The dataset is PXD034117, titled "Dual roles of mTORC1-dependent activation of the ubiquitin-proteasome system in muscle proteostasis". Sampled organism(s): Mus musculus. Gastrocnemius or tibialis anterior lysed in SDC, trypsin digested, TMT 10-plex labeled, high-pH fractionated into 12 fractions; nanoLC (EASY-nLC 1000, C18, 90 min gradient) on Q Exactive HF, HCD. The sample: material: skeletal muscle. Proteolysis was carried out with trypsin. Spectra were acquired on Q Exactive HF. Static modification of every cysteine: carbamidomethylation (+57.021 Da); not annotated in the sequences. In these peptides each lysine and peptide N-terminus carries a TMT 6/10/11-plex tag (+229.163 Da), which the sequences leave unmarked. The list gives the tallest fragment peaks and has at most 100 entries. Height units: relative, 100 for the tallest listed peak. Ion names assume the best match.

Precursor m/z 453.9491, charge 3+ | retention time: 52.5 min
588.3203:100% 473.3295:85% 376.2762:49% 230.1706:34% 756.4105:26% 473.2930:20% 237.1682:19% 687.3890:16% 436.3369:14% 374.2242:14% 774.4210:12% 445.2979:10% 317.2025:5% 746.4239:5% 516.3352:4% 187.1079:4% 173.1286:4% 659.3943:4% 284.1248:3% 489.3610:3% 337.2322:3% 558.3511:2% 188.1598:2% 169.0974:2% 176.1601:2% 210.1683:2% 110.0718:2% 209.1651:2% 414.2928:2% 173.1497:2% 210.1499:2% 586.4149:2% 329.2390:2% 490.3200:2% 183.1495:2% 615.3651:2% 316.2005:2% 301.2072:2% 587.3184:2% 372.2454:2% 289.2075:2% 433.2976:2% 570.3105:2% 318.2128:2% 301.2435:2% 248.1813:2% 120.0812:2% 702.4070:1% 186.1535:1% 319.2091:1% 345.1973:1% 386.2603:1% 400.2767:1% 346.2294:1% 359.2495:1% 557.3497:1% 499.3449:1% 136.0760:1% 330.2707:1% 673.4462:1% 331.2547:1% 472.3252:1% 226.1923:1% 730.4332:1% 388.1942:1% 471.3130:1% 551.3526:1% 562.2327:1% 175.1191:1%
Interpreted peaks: y1 +K 376.2762 | y2 +P 473.3295 | y2 2+ 237.1682 | y3 +L 586.4149 | y4 +S 673.4462 | b1 +S 317.2025 | b2 +G 374.2242 | b3 +V 473.2930 | b4 +D 588.3203 | b5 +V 687.3890 | b6 +S 774.4210 | y1-NH3 359.2495 | b4-H2O 570.3105 | b6-H2O 756.4105 | a1 289.2075 | a2 346.2294 | a3 445.2979 | a5 659.3943 | a6 746.4239 | int. VS-H2O 169.0974 | int. VS 187.1079 | whole tag 230.1706
First choice: SGVDVSLPK
P(correct): 0.99
PTMs: only the fixed ones
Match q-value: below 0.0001
Organism: Mus musculus